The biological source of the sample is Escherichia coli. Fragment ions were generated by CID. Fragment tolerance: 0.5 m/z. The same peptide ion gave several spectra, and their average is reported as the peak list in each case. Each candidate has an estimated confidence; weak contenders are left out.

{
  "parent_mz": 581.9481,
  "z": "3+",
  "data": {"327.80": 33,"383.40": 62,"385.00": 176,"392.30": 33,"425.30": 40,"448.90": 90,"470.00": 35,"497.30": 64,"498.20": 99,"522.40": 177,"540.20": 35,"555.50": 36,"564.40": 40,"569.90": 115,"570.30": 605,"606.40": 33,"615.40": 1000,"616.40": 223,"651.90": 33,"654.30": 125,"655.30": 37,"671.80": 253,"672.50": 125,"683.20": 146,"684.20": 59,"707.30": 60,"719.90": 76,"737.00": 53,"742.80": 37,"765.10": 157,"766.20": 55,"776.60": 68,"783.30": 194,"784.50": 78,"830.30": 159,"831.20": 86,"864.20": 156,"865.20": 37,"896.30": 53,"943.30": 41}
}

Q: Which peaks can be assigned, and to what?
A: 425.30 -> y3; 540.20 -> y4; 654.30 -> y5; 327.80 -> y5++; 783.30 -> y6; 392.30 -> y6++; 448.90 -> y7++; 522.40 -> y8++; 615.40 -> y10++; 671.80 -> y11++; 707.30 -> y12++; 765.10 -> y13++; 385.00 -> b4-NH3; 497.30 -> b5-H2O; 498.20 -> b5-NH3; 683.20 -> b7-H2O; 830.30 -> b8-H2O; 655.30 -> y5 iso1; 684.20 -> b7-H2O iso1; 831.20 -> b8-H2O iso1

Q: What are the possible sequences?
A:
1) QSDALGEFIENDHLR (high)

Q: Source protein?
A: Gamma-glutamylputrescine synthetase PuuA (puuA, P78061), residues 420 to 434.

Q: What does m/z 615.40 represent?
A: The peak at m/z 615.40 comes from y10++, that is, the last 10 residues (GEFIENDHLR), charge 2+.

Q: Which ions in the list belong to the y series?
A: y3, y4, y5, y6, y7, y8, y10, y11, y12 and y13.